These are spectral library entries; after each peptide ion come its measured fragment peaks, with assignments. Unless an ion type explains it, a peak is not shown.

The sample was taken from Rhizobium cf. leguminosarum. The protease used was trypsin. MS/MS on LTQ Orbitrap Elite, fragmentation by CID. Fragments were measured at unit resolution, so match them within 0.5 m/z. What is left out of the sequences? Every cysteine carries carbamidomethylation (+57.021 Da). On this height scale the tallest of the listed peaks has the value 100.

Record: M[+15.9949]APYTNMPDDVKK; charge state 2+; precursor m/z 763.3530
374.08|5 [y3]
451.05|4 [a4]
489.17|5 [y4]
580.22|2 [b5]
645.21|8 [y11-18^2+]
654.27|100 [y11^2+]
701.21|23 [y6]
702.27|9 [y6 iso1]
808.20|4 [b7-17]
825.26|6 [b7]
826.14|2 [b7 iso1]
832.35|6 [y7]
833.18|3 [y7 iso1]
946.39|8 [y8]
947.38|4 [y8 iso1]
1047.39|10 [y9]
1048.38|6 [y9 iso1]
1152.44|5 [b10]
1153.32|2 [b10 iso1]
1210.47|5 [y10]
1211.47|3 [y10 iso1]
1251.47|3 [b11]
1252.36|2 [b11 iso1]
1307.56|29 [y11]
1308.57|21 [y11 iso1]
1379.63|3 [b12]
Confidence: confident